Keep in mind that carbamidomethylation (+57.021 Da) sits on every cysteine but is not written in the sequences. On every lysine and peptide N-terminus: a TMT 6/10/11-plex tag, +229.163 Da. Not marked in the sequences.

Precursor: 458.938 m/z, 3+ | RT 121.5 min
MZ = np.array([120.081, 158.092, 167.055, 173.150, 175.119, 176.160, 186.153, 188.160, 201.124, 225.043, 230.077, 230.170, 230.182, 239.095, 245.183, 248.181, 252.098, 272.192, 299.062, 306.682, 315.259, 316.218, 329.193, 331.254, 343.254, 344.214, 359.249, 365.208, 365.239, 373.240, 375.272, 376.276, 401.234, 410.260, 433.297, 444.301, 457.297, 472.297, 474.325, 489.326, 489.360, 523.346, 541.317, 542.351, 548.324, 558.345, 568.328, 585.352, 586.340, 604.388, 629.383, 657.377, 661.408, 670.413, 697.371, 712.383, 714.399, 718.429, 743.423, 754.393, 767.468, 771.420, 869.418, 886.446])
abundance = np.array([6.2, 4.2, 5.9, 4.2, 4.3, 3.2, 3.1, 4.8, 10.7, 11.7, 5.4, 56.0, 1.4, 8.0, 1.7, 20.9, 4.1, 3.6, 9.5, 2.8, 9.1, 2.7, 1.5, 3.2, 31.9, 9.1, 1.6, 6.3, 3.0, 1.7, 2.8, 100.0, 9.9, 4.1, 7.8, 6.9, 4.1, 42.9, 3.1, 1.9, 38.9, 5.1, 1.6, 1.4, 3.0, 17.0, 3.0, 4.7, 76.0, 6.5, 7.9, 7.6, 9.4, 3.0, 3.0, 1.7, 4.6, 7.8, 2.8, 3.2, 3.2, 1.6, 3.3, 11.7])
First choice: LENAGGDLK (confidence 0.99)
Mods: only the fixed ones
Chemical formula: C54[13C]8H105N13[15N]2O19
Theoretical neutral mass: 1373.7920 Da
Share of listed intensity explained: 70%
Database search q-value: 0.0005
Protein match: GMP synthase [glutamine-hydrolyzing] (GMPS, P49915)
Protein positions: 10-18
Order taken from the database: none
Assignments: [(230.077, "internal-GGD"), (230.170, "whole tag"), (245.183, "y2++"), (315.259, "a1"), (343.254, "b1"), (359.249, "y1-NH3"), (376.276, "y1"), (444.301, "a2"), (472.297, "b2"), (489.360, "y2"), (558.345, "a3"), (568.328, "b3-H2O"), (586.340, "b3"), (604.388, "y3"), (629.383, "a4"), (657.377, "b4"), (661.408, "y4"), (697.371, "b5-NH3"), (714.399, "b5"), (718.429, "y5"), (743.423, "a6"), (754.393, "b6-NH3"), (771.420, "b6"), (869.418, "b7-NH3"), (886.446, "b7")]

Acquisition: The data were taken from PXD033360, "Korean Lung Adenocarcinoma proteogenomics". The analysed material came from Homo sapiens. Experimental condition: material: lung tissue; clinical group: never-smoker lung adenocarcinoma without EGFR or ALK alteration; extract: tryptic peptides, high-pH reversed-phase fraction, global proteome; fraction: 12. Protein digestion was performed with trypsin. MS/MS on Q Exactive, fragmentation by HCD.